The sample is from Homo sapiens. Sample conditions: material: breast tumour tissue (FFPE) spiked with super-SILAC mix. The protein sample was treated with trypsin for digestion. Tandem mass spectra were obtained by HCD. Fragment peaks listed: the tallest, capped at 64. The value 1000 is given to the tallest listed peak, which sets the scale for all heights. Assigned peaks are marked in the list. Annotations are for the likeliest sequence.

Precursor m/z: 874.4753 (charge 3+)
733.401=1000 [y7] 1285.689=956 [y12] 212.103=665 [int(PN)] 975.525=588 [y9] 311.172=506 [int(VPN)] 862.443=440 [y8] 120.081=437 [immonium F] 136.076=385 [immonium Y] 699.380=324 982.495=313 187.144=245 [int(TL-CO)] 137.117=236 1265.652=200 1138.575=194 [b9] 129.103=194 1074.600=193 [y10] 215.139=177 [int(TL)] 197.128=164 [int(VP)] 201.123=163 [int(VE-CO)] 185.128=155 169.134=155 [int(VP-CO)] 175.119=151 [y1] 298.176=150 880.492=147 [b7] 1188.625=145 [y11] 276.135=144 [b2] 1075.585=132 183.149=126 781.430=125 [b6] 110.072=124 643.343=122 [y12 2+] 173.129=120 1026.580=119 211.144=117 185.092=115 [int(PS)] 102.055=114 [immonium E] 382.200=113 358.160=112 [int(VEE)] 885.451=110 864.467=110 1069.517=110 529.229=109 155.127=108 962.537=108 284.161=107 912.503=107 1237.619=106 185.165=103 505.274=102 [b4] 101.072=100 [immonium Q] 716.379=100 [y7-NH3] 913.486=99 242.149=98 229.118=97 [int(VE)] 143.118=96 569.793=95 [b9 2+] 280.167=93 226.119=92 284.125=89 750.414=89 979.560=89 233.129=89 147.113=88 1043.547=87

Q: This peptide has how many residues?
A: Its length is 23 residues.

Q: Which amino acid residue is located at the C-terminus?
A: Residue: arginine (R).

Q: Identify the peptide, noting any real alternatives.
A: FQKTLYVEEVVPNVIEPSFGLGR
P(correct): 0.99

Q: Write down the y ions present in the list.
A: y1, y7, y8, y9, y10, y11 and y12.